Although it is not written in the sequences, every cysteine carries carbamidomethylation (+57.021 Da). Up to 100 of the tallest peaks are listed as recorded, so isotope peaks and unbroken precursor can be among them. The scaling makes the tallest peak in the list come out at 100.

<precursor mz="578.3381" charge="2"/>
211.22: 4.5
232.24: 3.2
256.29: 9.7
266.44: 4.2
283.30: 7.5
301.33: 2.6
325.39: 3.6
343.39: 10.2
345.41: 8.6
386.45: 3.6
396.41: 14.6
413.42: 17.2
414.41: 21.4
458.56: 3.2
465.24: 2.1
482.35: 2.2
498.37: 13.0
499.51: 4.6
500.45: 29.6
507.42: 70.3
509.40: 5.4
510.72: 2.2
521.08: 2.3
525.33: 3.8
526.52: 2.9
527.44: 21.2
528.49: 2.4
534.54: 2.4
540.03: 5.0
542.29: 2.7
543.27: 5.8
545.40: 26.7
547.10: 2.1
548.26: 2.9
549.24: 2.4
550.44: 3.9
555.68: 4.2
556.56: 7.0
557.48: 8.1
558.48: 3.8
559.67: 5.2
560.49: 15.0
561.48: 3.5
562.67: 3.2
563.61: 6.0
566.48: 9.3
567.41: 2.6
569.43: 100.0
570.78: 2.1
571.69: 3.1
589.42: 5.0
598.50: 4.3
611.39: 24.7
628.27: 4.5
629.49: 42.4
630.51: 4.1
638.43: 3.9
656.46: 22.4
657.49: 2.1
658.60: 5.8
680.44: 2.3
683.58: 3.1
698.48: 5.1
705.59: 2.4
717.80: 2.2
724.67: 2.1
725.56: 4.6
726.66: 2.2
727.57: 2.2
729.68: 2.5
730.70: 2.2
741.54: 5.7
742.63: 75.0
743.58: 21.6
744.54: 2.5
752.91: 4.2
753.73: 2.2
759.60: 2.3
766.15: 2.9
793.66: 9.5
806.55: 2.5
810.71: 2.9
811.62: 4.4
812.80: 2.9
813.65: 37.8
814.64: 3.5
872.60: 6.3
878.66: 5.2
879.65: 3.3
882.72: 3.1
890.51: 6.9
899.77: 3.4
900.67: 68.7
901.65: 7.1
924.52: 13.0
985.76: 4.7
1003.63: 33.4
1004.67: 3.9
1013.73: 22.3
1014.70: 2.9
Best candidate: AALSALESFLK[+6.0201] (near certain, 99%)
Molecular formula: C47[13C]6H88N12O16
Monoisotopic mass: 1154.6643 Da
Precursor error: -2.3 ppm
Cleavages seen: 9 of 10
Organism: Homo sapiens
Observed mass: 1154.662 Da
Residues the ladder does not order: none
Interpreted peaks: 266.44: y2, 413.42: y3, 500.45: y4, 629.49: y5, 742.63: y6, 813.65: y7, 900.67: y8, 1013.73: y9, 507.42: y9 2+, 256.29: b3, 343.39: b4, 414.41: b5, 527.44: b6, 656.46: b7, 890.51: b9, 1003.63: b10, 611.39: y5-H2O, 325.39: b4-H2O, 509.40: b6-H2O, 638.43: b7-H2O, 872.60: b9-H2O, 985.76: b10-H2O, 396.41: y3-NH3 or b5-H2O, 569.43: precursor-H2O 2+, 528.49: b6 isotope, 630.51: y5 isotope, 657.49: b7 isotope, 814.64: y7 isotope, 901.65: y8 isotope, 1004.67: b10 isotope, 1014.70: y9 isotope

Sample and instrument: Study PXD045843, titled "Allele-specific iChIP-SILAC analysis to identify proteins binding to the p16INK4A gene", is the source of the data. Species sampled: Homo sapiens. Sample conditions: strain: HCT116; material: cells; treatment: anti-FLAG immunoprecipitation (iChIP of p16INK4A locus). The proteins had been digested by trypsin. MS/MS on LTQ Orbitrap Velos, fragmentation by CID. The fragment scans are low resolution (about ±0.5 m/z).